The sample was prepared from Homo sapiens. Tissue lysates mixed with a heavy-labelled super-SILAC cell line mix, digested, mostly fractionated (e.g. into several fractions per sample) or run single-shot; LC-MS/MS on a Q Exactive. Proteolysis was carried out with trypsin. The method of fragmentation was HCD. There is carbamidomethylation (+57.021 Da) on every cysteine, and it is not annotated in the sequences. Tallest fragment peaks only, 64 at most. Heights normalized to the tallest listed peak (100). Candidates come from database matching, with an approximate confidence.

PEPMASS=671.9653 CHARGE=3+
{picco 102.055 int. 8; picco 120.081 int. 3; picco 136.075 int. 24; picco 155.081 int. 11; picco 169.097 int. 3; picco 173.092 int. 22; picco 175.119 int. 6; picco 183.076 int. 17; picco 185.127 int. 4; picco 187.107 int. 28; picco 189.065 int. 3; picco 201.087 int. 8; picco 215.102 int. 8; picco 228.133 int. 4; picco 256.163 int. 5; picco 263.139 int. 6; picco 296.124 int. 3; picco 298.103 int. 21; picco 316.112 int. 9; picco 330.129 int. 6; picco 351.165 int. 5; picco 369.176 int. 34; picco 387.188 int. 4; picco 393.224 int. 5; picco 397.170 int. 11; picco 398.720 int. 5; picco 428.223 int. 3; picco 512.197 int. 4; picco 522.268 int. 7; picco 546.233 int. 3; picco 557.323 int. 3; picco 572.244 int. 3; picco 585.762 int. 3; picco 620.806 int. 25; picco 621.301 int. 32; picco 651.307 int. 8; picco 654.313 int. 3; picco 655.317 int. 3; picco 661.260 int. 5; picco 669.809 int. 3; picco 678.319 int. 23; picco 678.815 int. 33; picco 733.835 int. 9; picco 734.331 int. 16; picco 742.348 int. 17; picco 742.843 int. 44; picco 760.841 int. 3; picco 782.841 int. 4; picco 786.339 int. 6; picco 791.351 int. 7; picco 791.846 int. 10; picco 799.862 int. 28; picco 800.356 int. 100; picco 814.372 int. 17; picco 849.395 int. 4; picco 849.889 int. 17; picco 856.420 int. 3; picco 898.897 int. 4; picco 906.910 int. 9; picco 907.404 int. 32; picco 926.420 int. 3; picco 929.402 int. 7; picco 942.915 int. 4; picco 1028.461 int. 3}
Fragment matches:
ion	m/z
y1 +R	175.119
y3 +FA	393.224
y4 +E	522.268
y5 +E	651.307
y6 +Y	814.372
y7 +N(deam)	929.402
y8 +V	1028.461
y10²⁺ +GR	621.301
y11²⁺ +D	678.815
y12²⁺ +Q	742.843
y13²⁺ +D	800.356
y14²⁺ +V	849.889
y15²⁺ +D	907.404
y16²⁺ +A	942.915
b2 +EA	201.087
b3 +D	316.112
y11-H2O²⁺	669.809
y12-H2O²⁺	733.835
y12-NH3²⁺	734.331
y13-H2O²⁺	791.351
y13-NH3²⁺	791.846
y15-NH3²⁺	898.897
b2-H2O	183.076
b3-H2O	298.103
b4-H2O	397.170
b5-H2O	512.197
a1	102.055
a2	173.092
int(DV-CO)	187.107
int(DV)	215.102
int(DVD)	330.129
int(DGRV)	428.223
imm(F)	120.081
imm(Y)	136.075
Possible peptides:
1. EADVDQDGRVN(deam)YEEFAR (confidence 95%)
Calculated monoisotopic mass: 2012.8712 Da
Order not fixed by the main ion series: G8-R9, F15-A16